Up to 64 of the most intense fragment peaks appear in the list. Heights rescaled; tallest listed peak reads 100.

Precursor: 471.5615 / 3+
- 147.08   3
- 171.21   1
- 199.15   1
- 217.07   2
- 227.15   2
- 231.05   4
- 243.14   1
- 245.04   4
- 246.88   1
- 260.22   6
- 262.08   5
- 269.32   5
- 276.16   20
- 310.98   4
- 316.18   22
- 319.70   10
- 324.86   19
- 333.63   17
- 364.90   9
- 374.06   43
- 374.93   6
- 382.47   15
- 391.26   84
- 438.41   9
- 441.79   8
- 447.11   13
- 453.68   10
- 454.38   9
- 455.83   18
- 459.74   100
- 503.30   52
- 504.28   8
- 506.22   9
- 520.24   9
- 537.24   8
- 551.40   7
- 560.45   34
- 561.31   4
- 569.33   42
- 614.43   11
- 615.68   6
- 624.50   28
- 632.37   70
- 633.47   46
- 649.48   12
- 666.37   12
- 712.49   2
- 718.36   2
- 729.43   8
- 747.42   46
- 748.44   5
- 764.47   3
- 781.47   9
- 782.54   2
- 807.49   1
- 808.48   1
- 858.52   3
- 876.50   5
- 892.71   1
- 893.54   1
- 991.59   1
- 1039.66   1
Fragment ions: 147.08 (y1 +K), 260.22 (y2 +L), 503.30 (y4 +EN), 632.37 (y5 +E), 747.42 (y6 +D), 374.06 (y6++), 876.50 (y7 +E), 569.33 (y9++ +FN), 276.16 (b2 +FK), 537.24 (b4 +FN), 269.32 (b4++), 666.37 (b5 +E), 333.63 (b5++), 781.47 (b6 +D), 391.26 (b6++), 455.83 (b7++ +E), 729.43 (y6-H2O), 858.52 (y7-H2O), 560.45 (y9-H2O++), 624.50 (y10-H2O++), 324.86 (b5-H2O++), 382.47 (b6-H2O++), 520.24 (b8++ or b4-NH3), 504.28 (y4 M+1), 748.44 (y6 M+1), 782.54 (b6 M+1)
Hits: {"FKFNEDEENLK": "99%"}
Mods: none | Formula: C63H93N15O22 | Calculated monoisotopic mass: 1411.6620 Da | Precursor mass error: +0.5 ppm | Intensity explained: 63% | Bonds covered: 7 of 10 | From protein: ATP-dependent Clp protease ATP-binding subunit ClpX (clpX, A6QHK8) | Neutral mass: 1411.663 Da | Order not fixed by the main ion series: F1-K2, F3-N4, E8-N9

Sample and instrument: The sample originates from Staphylococcus aureus subsp. aureus str. Newman. Recorded for this sample: strain: Newman; material: cells; medium: chemically defined medium without methionine; treatment: methionine addition after methionine deprivation; dose: 10 mM methionine. The sample was digested using trypsin. Fragment masses are of low resolution, good to about 0.5 m/z.